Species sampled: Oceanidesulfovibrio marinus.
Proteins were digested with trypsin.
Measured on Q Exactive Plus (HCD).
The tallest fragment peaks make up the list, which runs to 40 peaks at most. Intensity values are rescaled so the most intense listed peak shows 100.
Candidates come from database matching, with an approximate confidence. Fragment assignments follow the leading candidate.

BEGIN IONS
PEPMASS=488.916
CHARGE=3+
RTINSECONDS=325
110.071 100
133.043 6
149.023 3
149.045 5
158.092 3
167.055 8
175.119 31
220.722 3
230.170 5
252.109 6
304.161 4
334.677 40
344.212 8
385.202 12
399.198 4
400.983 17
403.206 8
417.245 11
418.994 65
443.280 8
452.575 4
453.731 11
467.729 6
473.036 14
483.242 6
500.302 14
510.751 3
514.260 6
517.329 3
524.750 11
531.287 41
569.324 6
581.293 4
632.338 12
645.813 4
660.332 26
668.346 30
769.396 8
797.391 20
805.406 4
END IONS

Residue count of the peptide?
10 amino acid residues.

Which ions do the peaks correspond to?
y1 = 175.119 | y2 = 304.161 | y3 = 417.245 | y4 = 531.287 | y5 = 668.346 | y5++ = 334.677 | y6 = 805.406 | y6++ = 403.206 | b1 = 344.212 | b2 = 443.280 | b3 = 500.302 | b4 = 660.332 | b5 = 797.391 | b5++ = 399.198 | b6++ = 467.729 | b7++ = 524.750 | b8++ = 581.293 | b9++ = 645.813 | y1-NH3 = 158.092 | y4-NH3 = 514.260 | a4 = 632.338 | a5 = 769.396 | precursor-NH3+++ = 483.242 | int HN = 252.109 | immonium H = 110.071 | immonium C(cam) = 133.043 | tag ion = 230.170

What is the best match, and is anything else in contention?
[TMT6plex]-NVGC[Carbamidomethyl]HHNIER
Match probability: 99%

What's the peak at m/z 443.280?
Assignment for m/z 443.280: b2, i.e. the first 2 residues (NV), charge 1+.

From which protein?
HDOD domain-containing protein (DQK91_14645, A0A6P1ZI06), residues 379 to 388.